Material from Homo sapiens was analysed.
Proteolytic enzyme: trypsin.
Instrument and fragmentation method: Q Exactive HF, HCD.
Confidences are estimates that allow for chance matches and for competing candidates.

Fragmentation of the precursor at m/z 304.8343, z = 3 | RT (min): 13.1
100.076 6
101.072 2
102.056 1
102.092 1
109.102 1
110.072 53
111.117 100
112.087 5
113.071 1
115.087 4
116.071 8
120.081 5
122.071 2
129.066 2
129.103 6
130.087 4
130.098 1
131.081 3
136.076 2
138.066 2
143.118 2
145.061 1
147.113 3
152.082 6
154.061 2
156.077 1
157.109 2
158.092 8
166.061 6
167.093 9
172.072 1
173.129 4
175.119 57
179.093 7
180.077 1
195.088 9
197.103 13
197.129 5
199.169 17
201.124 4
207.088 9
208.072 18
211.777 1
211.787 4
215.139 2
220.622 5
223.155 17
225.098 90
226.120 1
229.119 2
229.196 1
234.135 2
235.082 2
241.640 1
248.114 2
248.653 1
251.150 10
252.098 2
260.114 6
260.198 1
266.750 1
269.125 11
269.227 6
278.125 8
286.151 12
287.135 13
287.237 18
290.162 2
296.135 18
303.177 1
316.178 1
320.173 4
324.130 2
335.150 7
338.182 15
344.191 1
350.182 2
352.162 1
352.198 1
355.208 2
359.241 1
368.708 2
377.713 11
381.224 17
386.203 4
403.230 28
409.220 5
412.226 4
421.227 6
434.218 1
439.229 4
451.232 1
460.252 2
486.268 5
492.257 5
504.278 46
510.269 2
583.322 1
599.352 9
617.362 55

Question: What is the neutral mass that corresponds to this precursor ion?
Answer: Taking the proton mass 1.00728 off the m/z and then multiplying by 3 gives 911.481 Da.

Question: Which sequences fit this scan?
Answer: ASHITVER 0.99

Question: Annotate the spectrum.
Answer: imm. E 102.056; imm. H 110.072; imm. R-NH3 112.087; a2 131.081; y1-H2O 157.109; y1-NH3 158.092; TV-CO internal 173.129; y1 175.119; SH-CO internal 197.103; IT-H2O internal 197.129; TV internal 201.124; SH-H2O internal 207.088; IT internal 215.139; HI-CO internal 223.155; SH internal 225.098; VE internal 229.119; HI internal 251.150; b3-H2O 278.125; y2-H2O 286.151; y2-NH3 287.135; b3 296.135; SHI-H2O internal 320.173; SHI internal 338.182; HIT internal 352.198; y6-H2O++ 368.708; y6++ 377.713; a4 381.224; y3-NH3 386.203; y3 403.230; b4 409.220; y7-H2O++ 412.226; y7++ 421.227; SHIT internal 439.229; y4-H2O 486.268; b5-H2O 492.257; y4 504.278; b5 510.269; y5-H2O 599.352; y5 617.362

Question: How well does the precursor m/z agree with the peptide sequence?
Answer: Calc. m/z 304.8348, error -1.5 ppm.

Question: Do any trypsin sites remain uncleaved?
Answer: No missed cleavages.